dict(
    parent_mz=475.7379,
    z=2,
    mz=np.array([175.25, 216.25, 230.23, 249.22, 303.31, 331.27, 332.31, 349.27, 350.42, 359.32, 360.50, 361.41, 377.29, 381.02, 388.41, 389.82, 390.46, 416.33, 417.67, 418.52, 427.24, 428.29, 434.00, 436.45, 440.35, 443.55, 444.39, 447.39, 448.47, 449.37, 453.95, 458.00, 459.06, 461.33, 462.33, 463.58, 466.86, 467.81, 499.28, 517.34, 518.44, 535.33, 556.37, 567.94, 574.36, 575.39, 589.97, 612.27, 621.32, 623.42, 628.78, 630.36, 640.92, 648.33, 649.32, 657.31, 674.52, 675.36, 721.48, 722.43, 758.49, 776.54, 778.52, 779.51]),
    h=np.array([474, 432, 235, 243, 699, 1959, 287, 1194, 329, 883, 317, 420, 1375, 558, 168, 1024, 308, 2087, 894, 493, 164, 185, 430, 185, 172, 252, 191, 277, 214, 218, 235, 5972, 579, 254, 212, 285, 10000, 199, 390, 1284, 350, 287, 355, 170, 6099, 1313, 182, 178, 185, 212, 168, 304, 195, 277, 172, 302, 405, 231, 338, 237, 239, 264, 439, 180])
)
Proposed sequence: GDGFGTIQR
Estimated probability: 99%
Cleavages seen: 7 of 8
Observed mass: 949.461 Da
Fragment matches:
- y1, 175.25
- y2, 303.31
- y3, 416.33
- y4, 517.34
- y5, 574.36
- y6, 721.48
- y7, 778.52
- y7(2+), 389.82
- b3, 230.23
- b4, 377.29
- b6, 535.33
- b7, 648.33
- b8, 776.54
- y4-H2O, 499.28
- y5-H2O, 556.37
- b4-H2O, 359.32
- b7-H2O, 630.36
- b8-H2O, 758.49
- a4, 349.27
- p-H2O(2+), 466.86
- y4 isotope, 518.44
- y5 isotope, 575.39
- y7 isotope, 779.51

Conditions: Species in the dataset: Bathymodiolus thermophilus and Bathymodiolus azoricus. The sample: material: gill tissue. The proteins had been digested by trypsin. Low-resolution MS/MS; allow 0.5 m/z on fragment masses.